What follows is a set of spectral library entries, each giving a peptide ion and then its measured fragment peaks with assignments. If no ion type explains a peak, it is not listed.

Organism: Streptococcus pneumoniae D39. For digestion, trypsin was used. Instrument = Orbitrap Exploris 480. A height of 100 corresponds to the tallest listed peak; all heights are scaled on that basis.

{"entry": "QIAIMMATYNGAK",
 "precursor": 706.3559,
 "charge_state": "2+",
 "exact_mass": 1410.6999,
 "mz_array": [214.155, 986.444, 855.403, 1170.558, 724.362, 313.187, 295.176, 242.150, 653.326, 552.280, 1099.538, 389.214, 409.244, 224.139, 147.113, 697.850, 697.359, 296.159, 275.172, 225.123, 408.262, 157.135, 969.415, 316.169, 185.130, 372.190],
 "intensity_array": [100, 99, 76, 67, 54, 51, 41, 39, 37, 37, 34, 30, 28, 25, 25, 19, 17, 16, 15, 15, 13, 11, 10, 9, 9, 9],
 "assignment": ["a2", "y9", "y8", "y11", "y7", "b3", "b3-H2O", "b2", "y6", "y5", "y10", "y4", "b4-NH3", "b2-H2O", "y1", "precursor-NH3 2+", "precursor-H2O 2+", "b3-NH3", "y3", "b2-NH3", "b4-H2O", "internal IA-CO", "y9-NH3", "internal AIM", "internal IA", "y4-NH3"]}
Reliability: near certain

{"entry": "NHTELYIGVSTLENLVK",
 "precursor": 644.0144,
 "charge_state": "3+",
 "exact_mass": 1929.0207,
 "mz_array": [758.350, 595.284, 903.514, 928.453, 602.351, 816.490, 215.140, 1059.598, 715.435, 197.129, 243.135, 187.144, 252.109],
 "intensity_array": [100, 96, 67, 55, 43, 37, 31, 27, 23, 23, 17, 16, 16],
 "assignment": ["b6", "b5", "y8", "b8", "y5", "y7", "internal TL", "y10", "y6", "internal TL-H2O", "internal EL", "internal TL-CO", "b2"]}
Reliability: near certain

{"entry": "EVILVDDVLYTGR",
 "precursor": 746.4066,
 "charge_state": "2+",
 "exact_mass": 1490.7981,
 "mz_array": [938.458, 1037.525, 1150.604, 229.118, 201.123, 342.204, 823.429, 708.408, 1263.703, 227.175, 199.181, 496.253, 324.193, 609.337, 175.120, 455.288, 333.189, 232.141],
 "intensity_array": [100, 92, 66, 61, 48, 32, 27, 27, 21, 21, 21, 17, 14, 14, 14, 12, 8, 7],
 "assignment": ["y8", "y9", "y10", "b2", "a2", "b3", "y7", "y6", "y11", "internal IL", "internal IL-CO", "y4", "b3-H2O", "y5", "y1", "b4", "y3", "y2"]}
Reliability: near certain